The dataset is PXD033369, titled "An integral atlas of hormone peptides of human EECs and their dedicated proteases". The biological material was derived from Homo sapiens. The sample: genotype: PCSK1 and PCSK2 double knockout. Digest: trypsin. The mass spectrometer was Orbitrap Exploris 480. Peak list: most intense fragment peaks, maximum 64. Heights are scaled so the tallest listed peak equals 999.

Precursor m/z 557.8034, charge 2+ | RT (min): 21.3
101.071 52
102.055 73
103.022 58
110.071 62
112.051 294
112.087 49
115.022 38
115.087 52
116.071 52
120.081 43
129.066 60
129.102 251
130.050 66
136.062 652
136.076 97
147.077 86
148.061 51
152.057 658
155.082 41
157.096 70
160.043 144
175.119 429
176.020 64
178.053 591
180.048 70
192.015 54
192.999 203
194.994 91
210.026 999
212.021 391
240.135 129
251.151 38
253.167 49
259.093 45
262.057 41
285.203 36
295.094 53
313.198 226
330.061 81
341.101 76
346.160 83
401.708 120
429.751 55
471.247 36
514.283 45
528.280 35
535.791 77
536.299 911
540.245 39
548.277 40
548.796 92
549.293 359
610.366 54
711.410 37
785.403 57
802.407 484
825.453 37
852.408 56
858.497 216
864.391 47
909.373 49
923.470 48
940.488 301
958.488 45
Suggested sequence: [Carbamyl]-LRPTVTNDR, uncertain
Measured neutral mass: 1113.592 Da
Peak annotations:
immonium R-17 112.087
a1 129.102
b1 157.096
y1 175.119
a2 285.203
b2 313.198
y7^2 401.708
y8-17^2 471.247
precursor-18^2 548.796
precursor-17^2 549.293
b5 610.366
b6 711.410
y7 802.407
b7 825.453
b8-17 923.470
b8 940.488
y8 958.488